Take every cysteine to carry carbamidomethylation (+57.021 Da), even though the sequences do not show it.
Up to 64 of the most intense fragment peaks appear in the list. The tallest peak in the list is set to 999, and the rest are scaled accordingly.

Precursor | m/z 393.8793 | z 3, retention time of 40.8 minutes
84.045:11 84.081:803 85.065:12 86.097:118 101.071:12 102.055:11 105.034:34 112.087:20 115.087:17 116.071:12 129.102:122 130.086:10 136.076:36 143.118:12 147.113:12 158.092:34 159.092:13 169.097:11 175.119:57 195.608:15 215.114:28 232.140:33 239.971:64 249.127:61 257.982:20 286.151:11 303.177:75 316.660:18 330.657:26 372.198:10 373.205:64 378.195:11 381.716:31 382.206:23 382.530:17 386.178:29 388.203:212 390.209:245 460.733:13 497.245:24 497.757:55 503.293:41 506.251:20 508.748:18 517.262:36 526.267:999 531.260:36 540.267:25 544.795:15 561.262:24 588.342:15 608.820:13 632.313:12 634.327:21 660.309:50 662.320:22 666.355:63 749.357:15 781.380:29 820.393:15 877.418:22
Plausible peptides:
* KGGRDYLSAGR, 99%
PTMs: none | Calculated monoisotopic mass: 1178.6156 Da | Residues whose order the peaks leave open: G3-R4
Peaks accounted for: 175.119: y1, 232.140: y2, 303.177: y3, 390.209: y4, 195.608: y4++, 503.293: y5, 666.355: y6, 781.380: y7, 497.757: y9++, 526.267: y10++, 158.092: y1-NH3, 215.114: y2-NH3, 286.151: y3-NH3, 372.198: y4-H2O, 460.733: y8-NH3++, 517.262: y10-H2O++, 169.097: b2-NH3, 497.245: b5-NH3, 249.127: b5-NH3++, 660.309: b6-NH3, 330.657: b6-NH3++, 388.203: prec-NH3+++, 386.178: internal-GGRD, 84.081: K-NH3 immonium, 86.097: L/I immonium, 112.087: R-NH3 immonium, 136.076: Y immonium

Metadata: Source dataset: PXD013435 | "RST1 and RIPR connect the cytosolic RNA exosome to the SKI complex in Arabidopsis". Sample: Arabidopsis thaliana. Protease for the digest: trypsin. Instrument | Q Exactive.